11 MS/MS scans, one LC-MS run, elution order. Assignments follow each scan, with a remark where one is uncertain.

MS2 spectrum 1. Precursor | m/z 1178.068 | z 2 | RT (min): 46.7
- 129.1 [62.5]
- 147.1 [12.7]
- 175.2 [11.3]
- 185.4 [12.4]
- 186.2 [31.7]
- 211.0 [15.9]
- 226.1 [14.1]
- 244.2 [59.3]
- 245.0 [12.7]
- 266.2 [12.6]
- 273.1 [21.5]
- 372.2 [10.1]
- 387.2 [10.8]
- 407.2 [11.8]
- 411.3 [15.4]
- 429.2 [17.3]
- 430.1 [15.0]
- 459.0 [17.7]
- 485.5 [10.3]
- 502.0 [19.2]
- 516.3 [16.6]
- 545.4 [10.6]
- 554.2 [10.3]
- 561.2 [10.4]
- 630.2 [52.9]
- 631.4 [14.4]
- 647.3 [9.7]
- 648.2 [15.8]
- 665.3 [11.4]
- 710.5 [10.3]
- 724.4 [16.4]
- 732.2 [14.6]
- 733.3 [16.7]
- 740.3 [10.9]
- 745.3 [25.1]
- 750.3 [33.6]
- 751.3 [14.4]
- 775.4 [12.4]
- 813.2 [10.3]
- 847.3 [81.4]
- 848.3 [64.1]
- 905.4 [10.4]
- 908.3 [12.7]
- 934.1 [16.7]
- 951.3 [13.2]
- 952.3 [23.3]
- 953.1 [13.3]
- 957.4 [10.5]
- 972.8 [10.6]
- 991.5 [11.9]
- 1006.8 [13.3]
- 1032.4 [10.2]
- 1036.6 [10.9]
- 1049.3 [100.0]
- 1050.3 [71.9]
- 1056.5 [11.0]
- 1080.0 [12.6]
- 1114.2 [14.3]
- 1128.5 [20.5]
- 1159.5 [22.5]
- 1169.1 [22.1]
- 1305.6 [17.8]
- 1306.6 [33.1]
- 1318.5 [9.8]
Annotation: {"y(1) +K": 147.1, "y(2) +P": 244.2, "y(3) +K": 372.2, "y(4) +G": 429.2, "y(5) +S": 516.3, "y(6) +N": 630.2, "y(7) +D": 745.3, "y(8) +Y": 908.3, "y(12)": 1305.6, "b(6)": 732.2, "b(7) +D": 847.3, "b(9) +SN[+0.9840]": 1049.3, "b(12) +GIV": 1318.5, "y(1)-H2O": 129.1, "y(2)-H2O": 226.1, "b(9)-NH3": 1032.4, "y(6) isotope": 631.4, "b(9) isotope": 1050.3}
Likeliest peptide: VPSYERDSN[+0.9840]GIVQYDNSGKPK as its M+1 isotope
Conf.: 90%

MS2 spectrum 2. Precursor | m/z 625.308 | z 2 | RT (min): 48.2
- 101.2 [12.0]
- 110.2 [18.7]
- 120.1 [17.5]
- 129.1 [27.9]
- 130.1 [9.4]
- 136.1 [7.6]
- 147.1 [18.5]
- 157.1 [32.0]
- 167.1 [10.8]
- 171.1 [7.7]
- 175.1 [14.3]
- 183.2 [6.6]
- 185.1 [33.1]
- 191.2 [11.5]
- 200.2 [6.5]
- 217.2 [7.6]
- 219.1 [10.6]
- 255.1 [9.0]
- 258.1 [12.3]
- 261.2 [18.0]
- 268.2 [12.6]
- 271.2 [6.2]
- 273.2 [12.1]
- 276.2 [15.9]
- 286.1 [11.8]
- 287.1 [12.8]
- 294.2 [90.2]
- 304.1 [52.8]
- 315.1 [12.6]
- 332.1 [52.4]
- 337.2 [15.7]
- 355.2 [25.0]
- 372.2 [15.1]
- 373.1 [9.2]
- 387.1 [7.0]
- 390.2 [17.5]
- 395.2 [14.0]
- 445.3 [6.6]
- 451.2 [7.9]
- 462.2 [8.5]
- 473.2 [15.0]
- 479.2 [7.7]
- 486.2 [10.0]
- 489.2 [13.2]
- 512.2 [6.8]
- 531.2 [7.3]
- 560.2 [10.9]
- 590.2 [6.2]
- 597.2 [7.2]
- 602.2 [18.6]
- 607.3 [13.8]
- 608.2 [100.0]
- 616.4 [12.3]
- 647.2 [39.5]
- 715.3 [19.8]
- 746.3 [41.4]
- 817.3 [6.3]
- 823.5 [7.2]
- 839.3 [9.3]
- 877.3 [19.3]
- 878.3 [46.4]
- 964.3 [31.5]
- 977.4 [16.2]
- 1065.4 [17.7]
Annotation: {"y(1) +K": 147.1, "y(3) +GG": 261.2, "y(4) +E": 390.2, "y(5) +V": 489.2, "y(6) +A": 560.2, "y(7) +S": 647.2, "y(8) +V": 746.3, "y(9) +M": 877.3, "y(10) +S": 964.3, "y(11) +T": 1065.4, "b(2) +[+42.0106]-AA": 185.1, "b(3) +T": 286.1, "y(1)-H2O": 129.1, "y(4)-H2O": 372.2, "b(2)-H2O": 167.1, "b(3)-H2O": 268.2, "b(4)-H2O": 355.2, "b(5)-H2O": 486.2, "a(2)": 157.1, "a(3)": 258.1, "parent-H2O++": 616.4}
Likeliest peptide: [+42.0106]-AATSMVSAVEGGK
Conf.: 75%
Alternatives: other 25%

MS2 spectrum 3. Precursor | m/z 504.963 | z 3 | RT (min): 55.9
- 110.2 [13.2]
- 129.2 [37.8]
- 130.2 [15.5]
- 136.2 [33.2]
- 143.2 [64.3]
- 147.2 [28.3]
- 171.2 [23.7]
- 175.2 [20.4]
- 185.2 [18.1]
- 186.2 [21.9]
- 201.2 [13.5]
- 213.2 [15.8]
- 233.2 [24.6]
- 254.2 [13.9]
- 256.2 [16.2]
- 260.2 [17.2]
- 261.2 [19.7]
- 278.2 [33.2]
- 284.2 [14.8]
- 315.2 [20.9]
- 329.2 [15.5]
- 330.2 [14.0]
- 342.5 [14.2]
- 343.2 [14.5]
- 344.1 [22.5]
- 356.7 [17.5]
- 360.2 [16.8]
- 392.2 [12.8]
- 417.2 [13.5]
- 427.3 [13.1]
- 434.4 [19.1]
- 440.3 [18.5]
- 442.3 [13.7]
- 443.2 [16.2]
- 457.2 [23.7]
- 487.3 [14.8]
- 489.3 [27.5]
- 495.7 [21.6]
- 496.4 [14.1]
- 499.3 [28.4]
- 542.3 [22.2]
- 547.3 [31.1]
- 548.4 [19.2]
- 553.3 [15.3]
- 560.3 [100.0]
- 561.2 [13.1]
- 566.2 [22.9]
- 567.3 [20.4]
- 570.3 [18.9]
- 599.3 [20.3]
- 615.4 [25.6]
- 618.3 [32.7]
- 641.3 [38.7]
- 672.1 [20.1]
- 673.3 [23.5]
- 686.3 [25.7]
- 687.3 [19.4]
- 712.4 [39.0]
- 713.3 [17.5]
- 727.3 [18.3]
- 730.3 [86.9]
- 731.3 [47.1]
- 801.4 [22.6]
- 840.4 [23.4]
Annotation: {"y(1) +K": 147.2, "y(3) +NV": 360.2, "y(4) +E": 489.3, "y(5) +A": 560.3, "y(6) +I": 673.3, "y(7) +G": 730.3, "y(8) +A": 801.4, "b(3) +SK[+57.0215]A": 344.1, "b(4) +I": 457.2, "b(5) +L": 570.3, "b(6) +A": 641.3, "b(7) +A": 712.4, "b(9) +AG": 840.4, "y(1)-H2O": 129.2, "b(7)++ or y(7)-H2O++": 356.7, "b(8)++ or y(8)-H2O++": 392.2, "a(5) or y(5)-H2O": 542.3, "y(5) isotope": 561.2, "b(7) isotope": 713.3, "y(7) isotope": 731.3}
Likeliest peptide: SK[+57.0215]AILAAAGIAENVK
Conf.: 65%
Alternatives: [+57.0215]-SKAILAAAGIAENVK 5%; other 30%

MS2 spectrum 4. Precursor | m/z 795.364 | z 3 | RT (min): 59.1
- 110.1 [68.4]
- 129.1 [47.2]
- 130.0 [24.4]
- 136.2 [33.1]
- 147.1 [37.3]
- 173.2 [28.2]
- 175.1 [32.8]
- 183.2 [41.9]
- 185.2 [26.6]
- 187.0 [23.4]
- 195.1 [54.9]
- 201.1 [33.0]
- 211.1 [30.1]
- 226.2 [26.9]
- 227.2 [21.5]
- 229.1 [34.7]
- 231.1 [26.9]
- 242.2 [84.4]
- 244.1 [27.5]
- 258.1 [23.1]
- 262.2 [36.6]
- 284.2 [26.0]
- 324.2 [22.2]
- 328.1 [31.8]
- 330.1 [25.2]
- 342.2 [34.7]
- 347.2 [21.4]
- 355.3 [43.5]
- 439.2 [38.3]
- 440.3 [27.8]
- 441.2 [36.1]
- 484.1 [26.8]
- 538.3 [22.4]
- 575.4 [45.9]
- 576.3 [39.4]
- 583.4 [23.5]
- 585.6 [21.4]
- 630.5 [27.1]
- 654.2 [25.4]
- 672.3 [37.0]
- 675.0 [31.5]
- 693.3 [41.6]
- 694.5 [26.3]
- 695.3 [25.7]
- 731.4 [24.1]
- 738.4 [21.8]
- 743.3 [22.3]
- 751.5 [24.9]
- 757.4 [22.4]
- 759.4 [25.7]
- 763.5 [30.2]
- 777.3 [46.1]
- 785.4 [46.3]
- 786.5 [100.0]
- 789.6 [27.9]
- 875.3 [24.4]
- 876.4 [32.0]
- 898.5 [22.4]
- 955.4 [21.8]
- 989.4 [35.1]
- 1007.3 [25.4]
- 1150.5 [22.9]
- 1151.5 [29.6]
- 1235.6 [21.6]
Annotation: {"y(1) +K": 147.1, "y(2) +D": 262.2, "y(5) +C[+57.0215]RD": 693.3, "y(5)++": 347.2, "y(7) +FD": 955.4, "y(12)++": 743.3, "b(2) +HG": 195.1, "b(3) +F": 342.2, "b(4) +V": 441.2, "b(7) +SSG": 672.3, "b(8) +L": 785.4, "b(9) +L": 898.5, "y(1)-H2O": 129.1, "y(2)-H2O": 244.1, "b(3)-H2O": 324.2, "b(7)-H2O": 654.2, "a(8)": 757.4, "immonium H": 110.1}
Likeliest peptide: HGFVSSGLLSNNSQFDC[+57.0215]RDDK as its M+1 isotope
Conf.: 99%

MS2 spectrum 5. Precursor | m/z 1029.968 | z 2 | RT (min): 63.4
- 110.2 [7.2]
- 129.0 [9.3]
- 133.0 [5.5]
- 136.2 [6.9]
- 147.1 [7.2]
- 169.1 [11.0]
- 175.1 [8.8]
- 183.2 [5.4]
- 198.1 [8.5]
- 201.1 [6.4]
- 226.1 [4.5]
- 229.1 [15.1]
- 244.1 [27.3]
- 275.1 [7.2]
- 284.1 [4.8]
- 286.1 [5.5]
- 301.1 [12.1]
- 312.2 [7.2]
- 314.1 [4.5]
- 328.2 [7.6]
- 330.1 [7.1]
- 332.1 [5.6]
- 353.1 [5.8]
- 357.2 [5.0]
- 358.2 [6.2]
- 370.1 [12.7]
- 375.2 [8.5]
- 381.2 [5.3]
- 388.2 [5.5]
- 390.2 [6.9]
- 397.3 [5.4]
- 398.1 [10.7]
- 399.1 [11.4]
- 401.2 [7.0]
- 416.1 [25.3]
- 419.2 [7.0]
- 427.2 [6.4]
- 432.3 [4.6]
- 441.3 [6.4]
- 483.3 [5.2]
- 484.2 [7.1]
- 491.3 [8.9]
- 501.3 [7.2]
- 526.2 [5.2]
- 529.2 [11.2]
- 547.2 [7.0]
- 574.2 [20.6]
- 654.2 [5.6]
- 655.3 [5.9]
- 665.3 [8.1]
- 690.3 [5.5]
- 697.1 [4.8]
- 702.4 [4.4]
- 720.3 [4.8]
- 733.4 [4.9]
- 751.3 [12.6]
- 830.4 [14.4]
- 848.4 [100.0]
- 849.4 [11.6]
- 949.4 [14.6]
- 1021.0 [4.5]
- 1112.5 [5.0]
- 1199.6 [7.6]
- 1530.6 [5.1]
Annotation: {"y(1) +K": 147.1, "y(3) +GA": 275.1, "y(4) +D": 390.2, "y(5) +T": 491.3, "y(6) +Y": 654.2, "y(7) +P": 751.3, "y(8) +P": 848.4, "y(9) +T": 949.4, "y(10) +Y": 1112.5, "y(11) +S": 1199.6, "y(14) +PAY": 1530.6, "b(2) +N[+0.9840]Q": 244.1, "b(3) +G": 301.1, "b(4) +D": 416.1, "b(5) +L": 529.2, "y(1)-H2O": 129.0, "y(2)-NH3": 201.1, "y(7)-H2O": 733.4, "y(8)-H2O": 830.4, "b(2)-H2O": 226.1, "b(3)-NH3": 284.1, "b(4)-H2O": 398.1, "b(4)-NH3": 399.1, "a(4)": 388.2, "a(5)": 501.3, "parent-H2O++": 1021.0, "immonium Y": 136.2, "y(8) isotope": 849.4}
Likeliest peptide: N[+0.9840]QGDLPAYSYTPPYTDGAK
Conf.: 65%
Alternatives: NQ[+0.9840]GDLPAYSYTPPYTDGAK 30%

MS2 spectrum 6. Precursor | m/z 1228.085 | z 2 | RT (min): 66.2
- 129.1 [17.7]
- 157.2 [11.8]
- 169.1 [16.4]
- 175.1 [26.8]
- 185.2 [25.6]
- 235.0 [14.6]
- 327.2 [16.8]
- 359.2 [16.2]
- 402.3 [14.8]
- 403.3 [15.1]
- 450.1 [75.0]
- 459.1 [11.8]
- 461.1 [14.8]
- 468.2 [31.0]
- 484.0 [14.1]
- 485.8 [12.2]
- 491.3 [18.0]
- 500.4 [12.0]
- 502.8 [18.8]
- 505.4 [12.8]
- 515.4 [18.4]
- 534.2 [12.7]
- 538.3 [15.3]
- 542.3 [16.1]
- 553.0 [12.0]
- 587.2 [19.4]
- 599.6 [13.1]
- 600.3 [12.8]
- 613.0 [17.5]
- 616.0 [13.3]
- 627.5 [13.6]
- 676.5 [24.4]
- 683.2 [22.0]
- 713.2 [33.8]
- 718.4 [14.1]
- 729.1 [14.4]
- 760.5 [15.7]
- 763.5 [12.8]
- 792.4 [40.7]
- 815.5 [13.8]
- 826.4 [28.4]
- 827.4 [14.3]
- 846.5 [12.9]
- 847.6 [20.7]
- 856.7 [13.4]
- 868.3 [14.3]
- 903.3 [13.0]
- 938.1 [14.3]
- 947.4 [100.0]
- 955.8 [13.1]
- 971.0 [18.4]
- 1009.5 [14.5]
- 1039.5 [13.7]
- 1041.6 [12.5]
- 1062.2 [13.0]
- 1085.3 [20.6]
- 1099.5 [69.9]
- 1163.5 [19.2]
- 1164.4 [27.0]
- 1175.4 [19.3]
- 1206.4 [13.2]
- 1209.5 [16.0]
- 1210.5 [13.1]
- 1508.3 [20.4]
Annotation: {"y(1) +R": 175.1, "y(4) +GFA": 450.1, "y(9)": 947.4, "y(14)++": 792.4, "y(19)++": 1099.5}
Likeliest peptide: AADGLWEEHRVEDVATPEGFAR
Conf.: 85%
Alternatives: other 15%

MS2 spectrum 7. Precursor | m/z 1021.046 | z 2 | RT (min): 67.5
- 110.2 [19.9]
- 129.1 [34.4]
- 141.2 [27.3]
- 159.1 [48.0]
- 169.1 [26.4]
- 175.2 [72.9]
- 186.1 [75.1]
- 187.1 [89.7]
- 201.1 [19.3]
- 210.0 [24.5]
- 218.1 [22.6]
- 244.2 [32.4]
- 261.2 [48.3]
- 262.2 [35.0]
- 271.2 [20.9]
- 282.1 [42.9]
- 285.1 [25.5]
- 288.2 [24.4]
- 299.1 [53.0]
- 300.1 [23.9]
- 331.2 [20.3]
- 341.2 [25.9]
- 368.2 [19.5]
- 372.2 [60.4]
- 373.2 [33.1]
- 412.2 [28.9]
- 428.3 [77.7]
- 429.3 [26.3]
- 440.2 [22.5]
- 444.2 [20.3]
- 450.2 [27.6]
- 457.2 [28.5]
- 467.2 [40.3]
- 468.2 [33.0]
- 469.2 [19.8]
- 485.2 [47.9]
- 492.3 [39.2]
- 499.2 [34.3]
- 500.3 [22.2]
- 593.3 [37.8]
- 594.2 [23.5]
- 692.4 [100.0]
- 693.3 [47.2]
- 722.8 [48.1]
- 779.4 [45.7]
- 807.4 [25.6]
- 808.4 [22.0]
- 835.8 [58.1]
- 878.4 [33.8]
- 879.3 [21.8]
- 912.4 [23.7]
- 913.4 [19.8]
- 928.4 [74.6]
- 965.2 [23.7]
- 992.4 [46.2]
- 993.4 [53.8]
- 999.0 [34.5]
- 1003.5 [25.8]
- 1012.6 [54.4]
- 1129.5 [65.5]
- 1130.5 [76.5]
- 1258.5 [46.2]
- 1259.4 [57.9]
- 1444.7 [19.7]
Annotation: {"y(1) +R": 175.2, "y(2) +I": 288.2, "y(4) +GF": 492.3, "y(5) +T": 593.3, "y(6) +V": 692.4, "y(7) +D": 807.4, "y(8) +A": 878.4, "y(9) +N": 992.4, "y(10) +H": 1129.5, "y(11) +E": 1258.5, "y(12)++ +K[+57.0215]": 722.8, "y(13)++ +L": 779.4, "b(2) +SV": 187.1, "b(3) +G": 244.2, "b(4) +Q": 372.2, "b(5) +L": 485.2, "b(8) +LK[+57.0215]E": 912.4, "y(2)-NH3": 271.2, "b(2)-H2O": 169.1, "b(5)-H2O": 467.2, "a(2)": 159.1, "a(5)": 457.2, "immonium H": 110.2, "y(6) isotope": 693.3, "y(8) isotope": 879.3}
Likeliest peptide: SVGQLLK[+57.0215]EHNADVTGFIR
Conf.: 75%
Alternatives: other 25%

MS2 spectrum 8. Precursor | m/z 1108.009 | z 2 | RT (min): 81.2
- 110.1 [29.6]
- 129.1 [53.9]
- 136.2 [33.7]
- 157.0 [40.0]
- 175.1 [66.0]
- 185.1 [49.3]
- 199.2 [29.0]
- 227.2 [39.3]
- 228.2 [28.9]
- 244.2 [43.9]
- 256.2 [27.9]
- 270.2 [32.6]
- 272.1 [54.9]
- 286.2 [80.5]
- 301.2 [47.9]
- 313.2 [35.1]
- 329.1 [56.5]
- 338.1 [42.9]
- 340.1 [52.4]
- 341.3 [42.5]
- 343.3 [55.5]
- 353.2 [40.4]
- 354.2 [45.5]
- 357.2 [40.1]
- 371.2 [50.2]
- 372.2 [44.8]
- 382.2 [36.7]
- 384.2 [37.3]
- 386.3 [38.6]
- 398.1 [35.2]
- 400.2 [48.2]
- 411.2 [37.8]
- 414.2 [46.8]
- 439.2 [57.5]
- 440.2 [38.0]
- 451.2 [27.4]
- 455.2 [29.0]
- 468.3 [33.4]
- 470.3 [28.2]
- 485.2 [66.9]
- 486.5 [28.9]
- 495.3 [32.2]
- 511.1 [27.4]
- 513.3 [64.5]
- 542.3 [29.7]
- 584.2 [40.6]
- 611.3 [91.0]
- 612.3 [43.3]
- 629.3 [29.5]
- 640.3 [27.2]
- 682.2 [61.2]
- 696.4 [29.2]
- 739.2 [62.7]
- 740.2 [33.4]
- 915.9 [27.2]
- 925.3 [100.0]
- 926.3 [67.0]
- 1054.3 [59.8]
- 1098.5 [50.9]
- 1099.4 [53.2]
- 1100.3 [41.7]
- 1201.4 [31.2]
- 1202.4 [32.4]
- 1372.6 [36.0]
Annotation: {"y(1) +R": 175.1, "y(2) +Y": 338.1, "y(3) +T": 439.2, "y(5) +GD": 611.3, "y(6) +Q": 739.2, "y(7) +W": 925.3, "y(8) +E": 1054.3, "y(9) +F": 1201.4, "b(3) +GDL": 286.2, "b(4) +A": 357.2, "b(5) +G": 414.2, "b(6) +V": 513.3, "b(6)-H2O": 495.3, "parent-H2O++": 1098.5, "immonium Y": 136.2, "y(5) isotope": 612.3, "y(6) isotope": 740.2, "y(7) isotope": 926.3}
Likeliest peptide: GDLAGVDQSGLFEWQGDTYR as its M+1 isotope
Conf.: 98%

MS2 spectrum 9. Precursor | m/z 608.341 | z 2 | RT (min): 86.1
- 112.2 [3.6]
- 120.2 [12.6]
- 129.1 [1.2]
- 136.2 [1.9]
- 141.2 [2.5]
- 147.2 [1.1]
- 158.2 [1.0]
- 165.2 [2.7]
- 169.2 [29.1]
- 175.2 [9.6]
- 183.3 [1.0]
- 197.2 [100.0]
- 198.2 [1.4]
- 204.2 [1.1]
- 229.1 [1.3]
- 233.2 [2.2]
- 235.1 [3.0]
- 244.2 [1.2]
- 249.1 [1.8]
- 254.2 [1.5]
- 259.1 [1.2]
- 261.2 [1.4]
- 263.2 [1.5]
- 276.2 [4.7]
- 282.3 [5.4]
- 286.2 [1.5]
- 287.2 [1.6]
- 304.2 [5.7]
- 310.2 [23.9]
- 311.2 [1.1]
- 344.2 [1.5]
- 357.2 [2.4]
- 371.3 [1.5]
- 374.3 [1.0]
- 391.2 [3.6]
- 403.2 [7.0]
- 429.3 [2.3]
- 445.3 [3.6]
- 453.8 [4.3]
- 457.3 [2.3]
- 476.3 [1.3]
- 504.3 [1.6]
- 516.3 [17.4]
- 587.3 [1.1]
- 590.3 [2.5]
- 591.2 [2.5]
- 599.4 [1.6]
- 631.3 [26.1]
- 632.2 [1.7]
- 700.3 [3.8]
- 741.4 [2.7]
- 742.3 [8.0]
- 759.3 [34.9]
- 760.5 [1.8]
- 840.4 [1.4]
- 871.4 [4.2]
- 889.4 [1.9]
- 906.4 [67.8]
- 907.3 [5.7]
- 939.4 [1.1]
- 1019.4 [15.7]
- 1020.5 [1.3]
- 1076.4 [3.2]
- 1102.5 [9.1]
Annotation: {"y(1) +R": 175.2, "y(2) +E": 304.2, "y(3) +V": 403.2, "y(4) +L": 516.3, "y(5) +D": 631.3, "y(6) +Q": 759.3, "y(7) +F": 906.4, "y(7)++": 453.8, "y(8) +I": 1019.4, "y(9) +G": 1076.4, "b(2) +[+26.0157]-IG": 197.2, "b(3) +I": 310.2, "b(4) +F": 457.3, "b(6) +QD": 700.3, "y(6)-H2O": 741.4, "y(6)-NH3": 742.3, "a(1)": 112.2, "a(2)": 169.2, "a(3)": 282.3, "a(4)": 429.3, "immonium F": 120.2, "y(5) isotope": 632.2, "y(6) isotope": 760.5, "y(7) isotope": 907.3, "y(8) isotope": 1020.5}
Likeliest peptide: [+26.0157]-IGIFQDLVER
Conf.: 85%
Alternatives: other 15%

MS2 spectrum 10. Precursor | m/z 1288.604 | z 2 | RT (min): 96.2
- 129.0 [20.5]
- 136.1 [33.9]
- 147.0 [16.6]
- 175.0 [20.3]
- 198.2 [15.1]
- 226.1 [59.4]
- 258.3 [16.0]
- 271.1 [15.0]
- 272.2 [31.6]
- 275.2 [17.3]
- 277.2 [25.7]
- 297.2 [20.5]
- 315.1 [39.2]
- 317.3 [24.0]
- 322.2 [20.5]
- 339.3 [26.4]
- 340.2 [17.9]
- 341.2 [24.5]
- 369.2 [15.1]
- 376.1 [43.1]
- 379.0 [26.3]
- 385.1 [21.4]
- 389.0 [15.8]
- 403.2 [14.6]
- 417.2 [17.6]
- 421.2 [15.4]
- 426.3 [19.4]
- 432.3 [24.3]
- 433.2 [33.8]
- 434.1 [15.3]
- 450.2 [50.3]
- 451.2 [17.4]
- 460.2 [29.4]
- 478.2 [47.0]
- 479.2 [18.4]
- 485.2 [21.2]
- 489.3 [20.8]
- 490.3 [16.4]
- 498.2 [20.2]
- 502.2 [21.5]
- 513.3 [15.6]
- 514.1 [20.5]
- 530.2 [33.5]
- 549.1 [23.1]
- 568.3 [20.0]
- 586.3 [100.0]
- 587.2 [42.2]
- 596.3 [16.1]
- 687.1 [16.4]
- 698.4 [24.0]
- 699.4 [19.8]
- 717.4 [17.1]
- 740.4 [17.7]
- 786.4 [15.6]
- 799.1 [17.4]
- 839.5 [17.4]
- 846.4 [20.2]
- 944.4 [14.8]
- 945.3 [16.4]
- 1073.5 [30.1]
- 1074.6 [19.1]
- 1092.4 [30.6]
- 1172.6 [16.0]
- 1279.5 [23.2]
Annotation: {"y(1) +R": 175.0, "y(2) +P": 272.2, "y(3) +I": 385.1, "y(4) +E": 514.1, "y(6) +AL": 698.4, "y(8) +MD": 944.4, "y(9) +E": 1073.5, "y(10) +V": 1172.6, "a(3)": 322.2, "parent-H2O++": 1279.5, "y(9) isotope": 1074.6}
Likeliest peptide: FSN[+0.9840]EAVADDAVFHVEMDALEIPR
Conf.: 20%
Alternatives: FSNEAVADDAVFHVEMDALEIPR as its M+1 isotope 10%; other 70%

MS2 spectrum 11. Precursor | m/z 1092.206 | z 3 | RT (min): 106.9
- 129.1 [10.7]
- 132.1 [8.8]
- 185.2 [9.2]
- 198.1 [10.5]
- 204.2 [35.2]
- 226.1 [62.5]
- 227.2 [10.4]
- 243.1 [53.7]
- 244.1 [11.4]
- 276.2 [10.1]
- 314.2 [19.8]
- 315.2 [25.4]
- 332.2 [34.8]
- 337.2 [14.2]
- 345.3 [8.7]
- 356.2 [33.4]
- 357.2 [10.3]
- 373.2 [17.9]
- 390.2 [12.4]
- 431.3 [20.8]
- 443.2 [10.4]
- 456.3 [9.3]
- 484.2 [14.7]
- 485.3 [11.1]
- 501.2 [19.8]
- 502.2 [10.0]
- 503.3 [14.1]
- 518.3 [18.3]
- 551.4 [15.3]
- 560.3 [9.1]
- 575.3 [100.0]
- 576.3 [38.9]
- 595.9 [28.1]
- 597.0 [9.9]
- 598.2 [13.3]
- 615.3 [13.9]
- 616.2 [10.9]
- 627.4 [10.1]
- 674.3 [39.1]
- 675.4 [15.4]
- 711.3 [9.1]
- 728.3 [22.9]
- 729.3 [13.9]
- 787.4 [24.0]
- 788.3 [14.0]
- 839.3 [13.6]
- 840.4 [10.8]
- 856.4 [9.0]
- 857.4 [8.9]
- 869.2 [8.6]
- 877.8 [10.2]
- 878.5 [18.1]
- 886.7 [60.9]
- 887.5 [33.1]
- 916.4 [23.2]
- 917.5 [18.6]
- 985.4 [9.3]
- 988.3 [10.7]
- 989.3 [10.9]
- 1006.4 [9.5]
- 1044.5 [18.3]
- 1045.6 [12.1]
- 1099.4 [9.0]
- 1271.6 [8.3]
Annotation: {"y(2) +GK": 204.2, "y(3) +Q": 332.2, "y(4) +V": 431.3, "y(5) +S": 518.3, "y(6) +G": 575.3, "y(7) +V": 674.3, "y(8) +L": 787.4, "y(9) +E": 916.4, "y(10) +Q": 1044.5, "y(12) +NL": 1271.6, "y(16)++": 886.7, "b(2) +NQ": 243.1, "b(3) +L": 356.2, "b(4) +S": 443.2, "b(9)": 1006.4, "y(1)-H2O": 129.1, "y(3)-H2O": 314.2, "y(5)-NH3": 501.2, "b(2)-NH3": 226.1, "b(9)-H2O": 988.3, "b(9)-NH3": 989.3, "b(3) isotope": 357.2, "y(6) isotope": 576.3, "y(7) isotope": 675.4, "y(8) isotope": 788.3, "y(10) isotope": 1045.6}
Likeliest peptide: NQLSSNC[+57.0215]DSIAALEPQFQNLQELVGSVQGK
Conf.: 99%

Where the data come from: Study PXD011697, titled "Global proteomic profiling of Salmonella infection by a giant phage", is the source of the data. Taxon: Salmonella phage SPN3US. The study asks whether mass spectrometry can characterise the proteome of the giant Salmonella phage SPN3US during liquid infection of Salmonella Typhimurium. Cultures were infected with phage or mock-infected with buffer and sampled at several time points after infection. Whole-cell proteins were separated by SDS-PAGE and each lane was cut into slices for LC-MS/MS. Sample details: material: cells; medium: M9CA medium with glucose. Digestion protease: trypsin. Tandem mass spectra were obtained on Orbitrap Fusion Lumos. Fragment m/z values are accurate only to about 0.5.